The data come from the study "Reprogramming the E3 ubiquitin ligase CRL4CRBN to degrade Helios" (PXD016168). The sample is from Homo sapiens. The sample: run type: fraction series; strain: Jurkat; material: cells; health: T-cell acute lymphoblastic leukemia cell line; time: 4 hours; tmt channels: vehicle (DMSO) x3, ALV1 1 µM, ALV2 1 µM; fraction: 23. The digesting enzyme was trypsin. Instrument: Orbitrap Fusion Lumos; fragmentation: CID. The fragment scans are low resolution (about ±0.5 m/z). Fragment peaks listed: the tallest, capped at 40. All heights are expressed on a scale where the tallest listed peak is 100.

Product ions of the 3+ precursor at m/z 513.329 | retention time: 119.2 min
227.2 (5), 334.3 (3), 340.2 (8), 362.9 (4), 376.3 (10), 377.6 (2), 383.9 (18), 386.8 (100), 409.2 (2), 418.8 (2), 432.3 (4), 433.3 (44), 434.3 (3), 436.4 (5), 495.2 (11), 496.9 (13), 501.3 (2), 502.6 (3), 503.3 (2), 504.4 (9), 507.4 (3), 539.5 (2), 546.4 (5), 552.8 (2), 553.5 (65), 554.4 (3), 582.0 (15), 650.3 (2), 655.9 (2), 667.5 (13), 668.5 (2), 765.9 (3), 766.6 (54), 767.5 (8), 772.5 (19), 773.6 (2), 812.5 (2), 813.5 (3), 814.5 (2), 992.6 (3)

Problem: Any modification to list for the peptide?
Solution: Affirmative: a TMT 6/10/11-plex tag on the N-terminus and a TMT 6/10/11-plex tag on K11.

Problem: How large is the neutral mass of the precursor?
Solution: From (m/z − 1.00728) × 3 we get 1536.965 Da.

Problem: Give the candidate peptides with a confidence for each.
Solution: [TMT6plex]-GAPVIVPELGK[TMT6plex]
Assignment confidence: firm
Also possible: none

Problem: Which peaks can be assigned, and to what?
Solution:
ion	m/z
y1	376.3
y2	433.3
y3	546.4
y5	772.5
y5++	386.8
y6++	436.4
b4	554.4
b5	667.5
b5++	334.3
b6	766.6
b6++	383.9
b7++	432.3
b8	992.6
b8++	496.9
b9++	553.5
b2-H2O	340.2
b10++ or y9-H2O++	582.0
precursor-H2O+++	507.4
y2 M+1	434.3
b5 M+1	668.5
b6 M+1	767.5
y5 M+1	773.6

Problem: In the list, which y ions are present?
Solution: y1, y2, y3, y5 and y6.

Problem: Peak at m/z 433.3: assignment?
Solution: The ion y2 accounts for m/z 433.3: the last 2 residues (GK), charge 1+.